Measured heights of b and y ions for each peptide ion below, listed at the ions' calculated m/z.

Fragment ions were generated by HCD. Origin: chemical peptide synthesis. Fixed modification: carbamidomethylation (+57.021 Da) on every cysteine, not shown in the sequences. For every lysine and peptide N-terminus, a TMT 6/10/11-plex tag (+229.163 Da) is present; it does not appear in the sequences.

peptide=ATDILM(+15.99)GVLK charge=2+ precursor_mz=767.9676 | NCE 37
> 301.2073 -- 25.00 "b1"
> 376.2757 -- 45.00 "y1"
> 402.2550 -- 11.00 "b2"
> 489.3598 -- 31.01 "y2"
> 517.2819 -- 100.00 "b3"
> 588.4282 -- 6.00 "y3"
> 630.3660 -- 37.99 "b4"
> 645.4497 -- 30.00 "y4"
> 743.4501 -- 34.01 "b5"
> 792.4851 -- 5.00 "y5"
> 890.4855 -- 3.00 "b6"
> 905.5692 -- 4.00 "y6"
> 947.5070 -- 4.00 "b7"
> 1018.6532 -- 4.00 "y7"
> 1046.5753 -- 4.00 "b8"
> 1159.6594 -- 3.00 "b9"
> 1234.7278 -- 1.00 "y9"

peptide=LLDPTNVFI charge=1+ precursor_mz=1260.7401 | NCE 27
> 343.2543 -- 8.00 "b1"
> 456.3383 -- 10.00 "b2"
> 571.3653 -- 100.00 "b3"
> 668.4180 -- 2.00 "b4"
> 690.3821 -- 7.00 "y6"
> 769.4657 -- 7.00 "b5"
> 805.4091 -- 2.00 "y7"
> 883.5087 -- 21.00 "b6"
> 918.4931 -- 1.00 "y8"
> 982.5771 -- 39.99 "b7"
> 1129.6455 -- 20.00 "b8"

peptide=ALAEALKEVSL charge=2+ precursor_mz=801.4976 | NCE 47
> 132.1019 -- 1.00 "y1"
> 219.1339 -- 3.00 "y2"
> 301.2073 -- 100.00 "b1"
> 414.2914 -- 58.01 "b2"
> 485.3285 -- 39.99 "b3"
> 578.3787 -- 12.00 "b7++"
> 614.3711 -- 75.00 "b4"
> 642.9000 -- 12.00 "b8++"
> 685.4082 -- 56.01 "b5"
> 692.4342 -- 1.00 "b9++"
> 798.4922 -- 21.00 "b6"
> 804.5028 -- 8.00 "y5"
> 917.5869 -- 3.00 "y6"
> 988.6240 -- 3.00 "y7"
> 1117.6666 -- 1.00 "y8"
> 1188.7037 -- 2.00 "y9"

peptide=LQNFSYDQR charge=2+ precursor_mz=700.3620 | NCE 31
> 303.1775 -- 100.00 "y2"
> 343.2543 -- 11.00 "b1"
> 418.2045 -- 1.00 "y3"
> 471.3128 -- 8.00 "b2"
> 581.2678 -- 1.00 "y4"
> 585.3558 -- 8.00 "b3"
> 668.2998 -- 2.00 "y5"
> 732.4242 -- 8.00 "b4"
> 815.3682 -- 2.00 "y6"
> 819.4562 -- 9.00 "b5"
> 929.4112 -- 4.00 "y7"
> 982.5195 -- 5.00 "b6"
> 1057.4697 -- 9.00 "y8"
> 1097.5465 -- 66.02 "b7"
> 1225.6051 -- 5.00 "b8"

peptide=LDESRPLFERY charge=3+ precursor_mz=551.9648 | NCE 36
> 182.0812 -- 15.78 "y1"
> 338.1823 -- 10.53 "y2"
> 343.2543 -- 12.28 "b1"
> 412.7187 -- 8.77 "y6++"
> 415.7321 -- 38.60 "b5++"
> 458.2812 -- 82.47 "b2"
> 467.2249 -- 5.26 "y3"
> 520.8005 -- 12.28 "b7++"
> 534.2853 -- 57.91 "y8++"
> 587.3238 -- 78.96 "b3"
> 594.3347 -- 14.04 "b8++"
> 598.8066 -- 26.32 "y9++"
> 614.2933 -- 28.08 "y4"
> 656.3200 -- 14.04 "y10++"
> 658.8560 -- 36.84 "b9++"
> 674.3558 -- 17.54 "b4"
> 727.3774 -- 17.54 "y5"
> 824.4301 -- 100.00 "y6"

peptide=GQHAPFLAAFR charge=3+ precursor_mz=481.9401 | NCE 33
> 175.1190 -- 6.00 "y1"
> 276.6582 -- 100.00 "b3++"
> 287.1917 -- 3.00 "b1"
> 312.1768 -- 26.00 "b4++"
> 322.1874 -- 2.00 "y2"
> 360.7032 -- 3.00 "b5++"
> 393.2245 -- 6.00 "y3"
> 411.2371 -- 20.00 "y7++"
> 415.2502 -- 46.00 "b2"
> 434.2374 -- 4.00 "b6++"
> 464.2616 -- 20.00 "y4"
> 490.7794 -- 1.00 "b7++"
> 526.2980 -- 1.00 "b8++"
> 552.3091 -- 33.01 "b3"
> 577.3456 -- 30.00 "y5"
> 623.3463 -- 22.00 "b4"
> 724.4141 -- 18.99 "y6"
> 821.4669 -- 54.00 "y7"
> 892.5040 -- 2.00 "y8"

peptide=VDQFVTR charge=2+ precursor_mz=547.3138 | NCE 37
> 175.1190 -- 100.00 "y1"
> 276.1666 -- 11.00 "y2"
> 329.2386 -- 22.00 "b1"
> 375.2350 -- 5.00 "y3"
> 444.2656 -- 79.98 "b2"
> 522.3035 -- 7.00 "y4"
> 572.3242 -- 56.01 "b3"
> 650.3621 -- 58.01 "y5"
> 719.3926 -- 47.00 "b4"
> 765.3890 -- 17.00 "y6"
> 818.4610 -- 20.00 "b5"
> 919.5087 -- 9.00 "b6"